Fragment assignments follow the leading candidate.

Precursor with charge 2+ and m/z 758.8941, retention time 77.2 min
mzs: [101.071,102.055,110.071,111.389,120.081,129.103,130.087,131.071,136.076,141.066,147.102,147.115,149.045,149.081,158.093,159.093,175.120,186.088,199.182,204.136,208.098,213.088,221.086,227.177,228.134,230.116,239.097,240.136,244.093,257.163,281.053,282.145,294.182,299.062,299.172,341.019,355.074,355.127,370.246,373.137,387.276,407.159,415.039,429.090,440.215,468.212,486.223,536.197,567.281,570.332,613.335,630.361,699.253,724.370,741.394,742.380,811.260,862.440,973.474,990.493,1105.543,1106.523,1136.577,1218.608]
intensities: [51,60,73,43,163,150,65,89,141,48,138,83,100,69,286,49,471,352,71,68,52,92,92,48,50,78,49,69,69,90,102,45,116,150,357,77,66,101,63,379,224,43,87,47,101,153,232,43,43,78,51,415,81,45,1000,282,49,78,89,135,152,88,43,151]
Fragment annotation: y1+ 147.115 | y2+ 294.182 | y4+ 570.332 | y6+ 862.440 | y7+ 990.493 | y9+ 1218.608 | b2+ 186.088 | b3+ 299.172 | y1-H2O+ 129.103 | y1-NH3+ 130.087 | y7-NH3+ 973.474 | b3-NH3+ 282.145 | a2+ 158.093 | internal DQY 407.159 | internal DQYE 536.197 | imm. Q 101.071 | imm. E 102.055 | imm. F 120.081 | imm. Y 136.076
Proposed peptide: NALLDQYEYIFK 99%
Modified residues: none
Calculated monoisotopic mass: 1515.7609 Da
Precursor mass error: +8.4 ppm
Backbone bonds with an ion: 7 of 11
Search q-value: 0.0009
Source protein: ATP-dependent clpX-like chaperone, mitochondrial (MCX1, P38323)
Location: 386-397
Protein's organism: Saccharomyces cerevisiae
Order taken from the database: N1-A2, L4-D5, Y7-E8, Y9-I10

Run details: This one is from Saccharomyces cerevisiae. Conditions of this sample: material: mitochondria; genotype: fmp40 deletion; method: Orbitrap Exploris 480, DDA positive mode. Proteins were subjected to digestion with trypsin. Spectra were acquired by HCD fragmentation.